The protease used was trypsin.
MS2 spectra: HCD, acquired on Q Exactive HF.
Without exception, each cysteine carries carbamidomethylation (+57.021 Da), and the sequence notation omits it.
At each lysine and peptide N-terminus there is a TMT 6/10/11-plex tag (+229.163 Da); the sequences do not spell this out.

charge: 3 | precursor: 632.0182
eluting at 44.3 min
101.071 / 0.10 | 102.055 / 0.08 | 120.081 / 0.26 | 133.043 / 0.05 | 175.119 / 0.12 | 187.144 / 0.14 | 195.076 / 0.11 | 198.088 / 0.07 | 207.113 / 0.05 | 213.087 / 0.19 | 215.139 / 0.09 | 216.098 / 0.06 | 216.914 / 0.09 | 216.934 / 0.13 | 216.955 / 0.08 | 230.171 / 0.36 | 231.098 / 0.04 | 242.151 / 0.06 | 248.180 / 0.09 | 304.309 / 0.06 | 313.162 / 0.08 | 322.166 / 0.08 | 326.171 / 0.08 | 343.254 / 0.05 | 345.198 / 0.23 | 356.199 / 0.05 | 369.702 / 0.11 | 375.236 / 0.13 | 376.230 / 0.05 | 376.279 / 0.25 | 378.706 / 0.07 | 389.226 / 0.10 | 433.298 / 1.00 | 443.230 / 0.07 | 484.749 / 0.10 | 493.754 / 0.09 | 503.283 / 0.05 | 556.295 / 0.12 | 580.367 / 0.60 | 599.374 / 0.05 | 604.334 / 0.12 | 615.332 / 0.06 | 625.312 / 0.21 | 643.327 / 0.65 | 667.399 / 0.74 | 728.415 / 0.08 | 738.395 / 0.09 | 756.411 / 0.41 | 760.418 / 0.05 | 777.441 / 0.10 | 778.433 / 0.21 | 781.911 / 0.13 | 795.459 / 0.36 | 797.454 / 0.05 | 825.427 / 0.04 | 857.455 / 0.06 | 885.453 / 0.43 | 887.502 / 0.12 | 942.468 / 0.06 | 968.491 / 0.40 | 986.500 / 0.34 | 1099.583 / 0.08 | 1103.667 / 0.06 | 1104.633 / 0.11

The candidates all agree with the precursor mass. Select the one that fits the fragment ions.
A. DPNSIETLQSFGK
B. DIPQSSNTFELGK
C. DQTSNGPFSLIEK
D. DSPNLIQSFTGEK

Answer: A
A count of matched b and y ions gives 12 for A, 4 for B, 2 for C and 4 for D.

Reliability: 99%
Ion assignments: 101.071 (Imm-Q) | 102.055 (Imm-E) | 120.081 (Imm-F) | 187.144 (internal-TL-CO) | 198.088 (internal-QS-H2O) | 213.087 (internal-ET-H2O) | 215.139 (internal-TL) | 216.098 (internal-QS) | 230.171 (tag ion) | 231.098 (internal-ET) | 242.151 (internal-LQ) | 345.198 (b1) | 376.279 (y1) | 389.226 (y5-H2O(2+)) | 433.298 (y2) | 556.295 (b3) | 580.367 (y3) | 615.332 (a4) | 625.312 (b4-H2O) | 643.327 (b4) | 667.399 (y4) | 728.415 (a5) | 738.395 (b5-H2O) | 756.411 (b5) | 777.441 (y5-H2O) | 778.433 (y5-NH3) | 795.459 (y5) | 857.455 (a6) | 885.453 (b6) | 968.491 (b7-H2O) | 986.500 (b7) | 1099.583 (b8)